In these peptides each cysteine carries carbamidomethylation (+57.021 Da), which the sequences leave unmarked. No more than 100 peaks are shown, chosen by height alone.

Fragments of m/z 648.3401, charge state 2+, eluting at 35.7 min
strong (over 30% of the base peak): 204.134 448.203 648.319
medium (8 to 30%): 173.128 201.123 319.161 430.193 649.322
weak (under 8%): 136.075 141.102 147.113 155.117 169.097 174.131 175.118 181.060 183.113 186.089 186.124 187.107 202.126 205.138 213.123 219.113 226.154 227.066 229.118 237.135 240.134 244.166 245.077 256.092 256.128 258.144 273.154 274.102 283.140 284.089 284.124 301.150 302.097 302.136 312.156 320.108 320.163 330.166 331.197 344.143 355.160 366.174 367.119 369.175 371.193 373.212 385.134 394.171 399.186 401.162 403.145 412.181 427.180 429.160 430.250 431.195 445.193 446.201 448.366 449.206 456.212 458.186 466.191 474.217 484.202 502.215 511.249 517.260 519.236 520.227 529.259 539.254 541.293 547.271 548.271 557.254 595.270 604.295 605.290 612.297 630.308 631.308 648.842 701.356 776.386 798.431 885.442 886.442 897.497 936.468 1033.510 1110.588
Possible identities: no confident match

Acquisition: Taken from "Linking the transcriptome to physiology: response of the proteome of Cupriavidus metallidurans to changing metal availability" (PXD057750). Source organism: Cupriavidus metallidurans CH34. Recorded for this sample: medium: Tris-buffered mineral salt medium with sodium gluconate. The digest was prepared with trypsin. These are HCD spectra acquired on Orbitrap Exploris 480.